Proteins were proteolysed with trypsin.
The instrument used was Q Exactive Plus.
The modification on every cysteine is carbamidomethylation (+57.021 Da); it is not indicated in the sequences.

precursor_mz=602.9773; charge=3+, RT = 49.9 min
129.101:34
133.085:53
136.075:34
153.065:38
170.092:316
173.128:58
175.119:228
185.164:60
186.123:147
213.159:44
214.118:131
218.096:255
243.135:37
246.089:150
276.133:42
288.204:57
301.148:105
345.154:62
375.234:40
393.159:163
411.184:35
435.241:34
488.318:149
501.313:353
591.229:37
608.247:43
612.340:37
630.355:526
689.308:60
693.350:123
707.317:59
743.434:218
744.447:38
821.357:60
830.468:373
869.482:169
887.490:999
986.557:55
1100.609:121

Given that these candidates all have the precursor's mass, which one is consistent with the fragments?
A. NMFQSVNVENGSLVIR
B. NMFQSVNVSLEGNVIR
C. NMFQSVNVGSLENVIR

C, namely NMFQSVNVGSLENVIR. How many b and y ions does each candidate match? 10 for A, 11 for B and 14 for C.

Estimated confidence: 0.99
Fragment annotation: 887.490 = y8; 630.355 = y5; 830.468 = y7; 501.313 = y4; 218.096 = a2; 175.119 = y1; 743.434 = y6; 869.482 = y8-H2O; 393.159 = b3; 246.089 = b2; 186.123 = int. VN-CO; 214.118 = int. VN; 1100.609 = y10; 301.148 = int. SVN; 689.308 = b6-H2O; 821.357 = b7; 185.164 = int. VI-CO; 707.317 = b6; 288.204 = y2; 986.557 = y9; 213.159 = int. VI; 608.247 = b5; 276.133 = int. FQ; 612.340 = y5-H2O; 243.135 = int. LE; 591.229 = b5-NH3; 435.241 = y8-H2O(2+)